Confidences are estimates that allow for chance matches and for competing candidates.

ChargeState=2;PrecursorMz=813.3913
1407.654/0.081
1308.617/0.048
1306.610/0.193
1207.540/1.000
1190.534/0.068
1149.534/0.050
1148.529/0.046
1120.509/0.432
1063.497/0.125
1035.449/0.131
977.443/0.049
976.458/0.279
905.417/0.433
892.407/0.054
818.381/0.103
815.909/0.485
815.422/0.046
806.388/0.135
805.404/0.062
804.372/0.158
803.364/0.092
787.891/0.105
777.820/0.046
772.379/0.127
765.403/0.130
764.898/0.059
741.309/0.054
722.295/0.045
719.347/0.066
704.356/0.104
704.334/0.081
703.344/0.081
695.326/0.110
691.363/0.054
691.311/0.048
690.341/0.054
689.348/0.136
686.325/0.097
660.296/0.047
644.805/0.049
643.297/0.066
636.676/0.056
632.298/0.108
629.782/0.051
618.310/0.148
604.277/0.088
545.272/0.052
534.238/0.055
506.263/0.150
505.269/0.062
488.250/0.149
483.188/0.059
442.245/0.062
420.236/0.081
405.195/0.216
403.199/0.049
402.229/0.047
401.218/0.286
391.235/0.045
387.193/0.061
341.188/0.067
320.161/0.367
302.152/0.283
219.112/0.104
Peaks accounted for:
- 219.11: b2
- 302.15: b3-H2O
- 320.16: b3
- 387.19: y3-H2O
- 401.22: b4-H2O
- 405.20: y3
- 488.25: b5-H2O
- 506.26: b5
- 545.27: b6-H2O
- 604.28: y12++
- 618.31: y5
- 632.30: b7-H2O
- 644.81: y13-H2O++
- 689.35: y6
- 695.33: y14-H2O++
- 703.34: b8-H2O
- 704.33: y14++
- 804.37: p-H2O++
- 818.38: y7
- 905.42: y8
- 976.46: y9
- 1063.50: y10
- 1120.51: y11
- 1190.53: y12-NH3
- 1207.54: y12
- 1306.61: y13
- 1407.65: y14
Likeliest peptide: FATVSGSASEANVEEK
Conf.: 0.99
Runners-up: none in contention
Modifications: none
Precursor error: +6.1 ppm
Matched intensity: 65%
Protein: Unconventional myosin-Va (MYO5A, Q9Y4I1)
Species: Homo sapiens
Neutral mass: 1624.768 Da
Termini: one end was not made by the enzyme
Stretches of unproven order: F1-A2, N12-V13, E14-K16

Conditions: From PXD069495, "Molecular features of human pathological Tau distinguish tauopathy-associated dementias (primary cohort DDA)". Sample: Homo sapiens. Sample conditions: material: cerebral cortex; clinical group: Alzheimer disease; extract: sarkosyl-insoluble fraction. Proteolysis was carried out with trypsin. Instrument | timsTOF Pro.